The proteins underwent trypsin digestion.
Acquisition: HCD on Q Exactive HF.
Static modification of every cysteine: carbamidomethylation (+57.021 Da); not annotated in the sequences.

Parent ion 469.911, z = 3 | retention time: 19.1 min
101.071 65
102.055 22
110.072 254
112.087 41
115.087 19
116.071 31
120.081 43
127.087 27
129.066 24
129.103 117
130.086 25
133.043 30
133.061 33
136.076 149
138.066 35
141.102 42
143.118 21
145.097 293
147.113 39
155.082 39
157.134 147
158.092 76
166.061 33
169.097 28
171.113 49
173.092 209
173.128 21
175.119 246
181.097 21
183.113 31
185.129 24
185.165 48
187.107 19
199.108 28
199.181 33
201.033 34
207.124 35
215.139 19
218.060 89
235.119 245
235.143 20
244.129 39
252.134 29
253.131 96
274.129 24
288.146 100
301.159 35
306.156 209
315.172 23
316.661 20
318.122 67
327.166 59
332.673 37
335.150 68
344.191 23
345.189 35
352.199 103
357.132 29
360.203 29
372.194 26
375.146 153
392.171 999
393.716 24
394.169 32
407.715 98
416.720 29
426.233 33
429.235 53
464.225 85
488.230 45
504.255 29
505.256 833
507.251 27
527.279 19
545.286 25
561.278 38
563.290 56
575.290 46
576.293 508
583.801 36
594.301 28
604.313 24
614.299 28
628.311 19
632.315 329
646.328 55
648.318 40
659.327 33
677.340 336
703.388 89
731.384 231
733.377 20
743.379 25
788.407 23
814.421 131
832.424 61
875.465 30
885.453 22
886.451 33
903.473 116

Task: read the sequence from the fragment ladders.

Precursor (3+) at m/z 469.911: neutral mass 1406.711 Da.

In the y series, reading runs from the C-terminus and begins at water plus a proton (19.018):
y1 175.119: +156.101 = R
y2 335.150: +160.031 = C(+57.02)
y3 392.171: +57.021 = G
y4 505.256: +113.085 = L/I
y5 576.293: +71.037 = A
y6 677.340: +101.047 = T
Step from the last y ion to MH+: 730.38 = a gap (residues unknown)

b-ion ladder, read starting at the N-terminus, from a single proton (1.007):
b2 169.097: +168.090 = a gap consistent with A + P
b3 306.156: +137.059 = H
b5 504.255: +198.099 = a gap consistent with P + T
b6 575.290: +71.035 = A
b7 632.315: +57.025 = G
b8 731.384: +99.069 = V
b9 832.424: +101.040 = T
b10 903.473: +71.049 = A

Sequence with mass gaps: {168.090}H{198.099}AGVTALGCR. Any L could be I.

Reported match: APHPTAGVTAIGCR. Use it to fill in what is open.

Gap 168.090 -> AP (168.090)
Gap 198.099 -> PT (198.100)
The whole peptide comes to 1406.709 Da, against 1406.711 measured.

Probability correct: 99%
Fragment ions: 101.071 (internal-AG-CO), 110.072 (imm H), 112.087 (imm R-NH3), 129.066 (internal-AG), 133.043 (imm C(cam)), 141.102 (a2), 143.118 (internal-IG-CO), 145.097 (internal-TA-CO), 155.082 (internal-TA-H2O), 157.134 (internal-AI-CO), 158.092 (y1-NH3), 169.097 (b2), 171.113 (internal-IG), 173.092 (internal-TA), 175.119 (y1), 181.097 (internal-PT-H2O), 185.129 (internal-AI), 199.108 (internal-PT), 207.124 (internal-PH-CO), 218.060 (internal-GC), 235.119 (internal-PH), 253.131 (y4 2+), 306.156 (b3), 316.661 (b7 2+), 318.122 (y2-NH3), 327.166 (internal-PTAG), 335.150 (y2), 375.146 (y3-NH3), 392.171 (y3), 407.715 (b9-H2O 2+), 416.720 (b9 2+), 426.233 (internal-PTAGV), 488.230 (y4-NH3), 504.255 (b5), 505.256 (y4), 527.279 (internal-PTAGVT), 561.278 (internal-PHPTAG), 575.290 (b6), 576.293 (y5), 614.299 (b7-H2O), 632.315 (b7), 659.327 (y6-H2O), 677.340 (y6), 703.388 (a8), 731.384 (b8), 814.421 (b9-H2O), 832.424 (b9), 885.453 (b10-H2O), 886.451 (y9-H2O), 903.473 (b10)